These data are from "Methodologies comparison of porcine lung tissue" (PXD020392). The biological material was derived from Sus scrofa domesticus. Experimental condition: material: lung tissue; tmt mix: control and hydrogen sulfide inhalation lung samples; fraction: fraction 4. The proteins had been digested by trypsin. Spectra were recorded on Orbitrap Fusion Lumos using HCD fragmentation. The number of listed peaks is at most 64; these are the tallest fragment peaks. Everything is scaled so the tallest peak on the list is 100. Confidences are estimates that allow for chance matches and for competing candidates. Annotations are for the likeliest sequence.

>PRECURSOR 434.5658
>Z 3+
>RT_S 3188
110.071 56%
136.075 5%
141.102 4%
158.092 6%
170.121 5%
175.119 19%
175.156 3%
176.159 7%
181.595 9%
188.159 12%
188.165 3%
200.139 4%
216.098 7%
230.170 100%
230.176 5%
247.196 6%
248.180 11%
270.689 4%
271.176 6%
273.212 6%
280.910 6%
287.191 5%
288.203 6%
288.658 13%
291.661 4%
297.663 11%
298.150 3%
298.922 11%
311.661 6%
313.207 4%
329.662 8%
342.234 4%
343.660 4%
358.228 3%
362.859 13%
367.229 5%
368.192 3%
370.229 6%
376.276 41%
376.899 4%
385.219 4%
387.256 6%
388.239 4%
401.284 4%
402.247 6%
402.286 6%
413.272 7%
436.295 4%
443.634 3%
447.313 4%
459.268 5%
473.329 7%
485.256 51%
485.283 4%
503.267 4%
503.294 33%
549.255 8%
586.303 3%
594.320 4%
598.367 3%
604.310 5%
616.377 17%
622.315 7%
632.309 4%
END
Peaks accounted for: 175.119 y1 | 288.203 y2 | 402.247 y3 | 503.294 y4 | 616.377 y5 | 549.255 b3 | 343.660 b4++ | 158.092 y1-NH3 | 271.176 y2-NH3 | 385.219 y3-NH3 | 485.283 y4-H2O | 598.367 y5-H2O | 370.229 b2-CH4SO | 485.256 b3-CH4SO | 622.315 b4-CH4SO | 110.071 imm. H | 230.170 intact tag
Matches:
  (tmt)-M(ox)GDHLTNLR	99%
Monoisotopic mass: 1300.6761 Da
Error: -0.4 ppm
Intensity explained: 53%
Backbone bonds with an ion: 6 of 8
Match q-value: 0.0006
Precursor neutral mass: 1300.676 Da
Residues the ladder does not order: M1-D3